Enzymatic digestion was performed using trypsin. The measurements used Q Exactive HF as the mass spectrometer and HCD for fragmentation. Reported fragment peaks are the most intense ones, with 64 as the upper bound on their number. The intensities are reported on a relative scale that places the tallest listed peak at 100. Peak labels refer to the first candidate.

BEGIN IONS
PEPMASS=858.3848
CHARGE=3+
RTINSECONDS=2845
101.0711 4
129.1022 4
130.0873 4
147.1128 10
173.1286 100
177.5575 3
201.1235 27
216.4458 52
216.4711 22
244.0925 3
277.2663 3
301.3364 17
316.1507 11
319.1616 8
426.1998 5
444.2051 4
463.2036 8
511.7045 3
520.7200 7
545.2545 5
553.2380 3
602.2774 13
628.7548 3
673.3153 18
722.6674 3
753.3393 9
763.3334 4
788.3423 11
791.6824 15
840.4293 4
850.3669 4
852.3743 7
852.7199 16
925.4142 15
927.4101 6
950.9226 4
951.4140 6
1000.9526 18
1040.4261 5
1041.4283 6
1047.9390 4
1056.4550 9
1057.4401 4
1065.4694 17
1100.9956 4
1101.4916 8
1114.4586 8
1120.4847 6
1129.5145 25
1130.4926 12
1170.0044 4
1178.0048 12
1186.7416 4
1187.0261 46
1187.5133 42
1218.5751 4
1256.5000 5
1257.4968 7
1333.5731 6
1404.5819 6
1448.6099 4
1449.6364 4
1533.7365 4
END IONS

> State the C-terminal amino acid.
Residue: lysine (K).

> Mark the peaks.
{"y(1)": 147.1128, "y(3)": 319.1616, "y(5)": 545.2545, "y(6)": 602.2774, "y(7)": 673.3153, "y(8)": 788.3423, "y(9)": 925.4142, "y(9)++": 463.2036, "y(10)": 1040.4261, "y(10)++": 520.7200, "y(12)": 1256.5000, "y(12)++": 628.7548, "y(18)++": 927.4101, "y(19)++": 1000.9526, "y(20)++": 1065.4694, "y(21)++": 1100.9956, "y(22)++": 1129.5145, "y(22)+++": 753.3393, "y(23)++": 1187.0261, "y(23)+++": 791.6824, "b(2)": 201.1235, "b(3)": 316.1507, "b(5)": 444.2051, "b(12)": 1218.5751, "b(15)": 1533.7365, "b(18)++": 950.9226, "y(1)-H2O": 129.1022, "y(1)-NH3": 130.0873, "y(10)-H2O++": 511.7045, "y(20)-H2O++": 1056.4550, "y(22)-H2O++": 1120.4847, "y(23)-H2O++": 1178.0048, "b(5)-H2O": 426.1998, "a(2)": 173.1286, "precursor-H2O+++": 852.3743, "precursor-NH3+++": 852.7199, "DGA internal": 244.0925, "y(10) 13C": 1041.4283, "y(21)++ 13C": 1101.4916, "y(12) 13C": 1257.4968}

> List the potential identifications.
SLDGAEFSRPASVSEN(deam)HDAGPEGDK
Estimated confidence: confident, 99%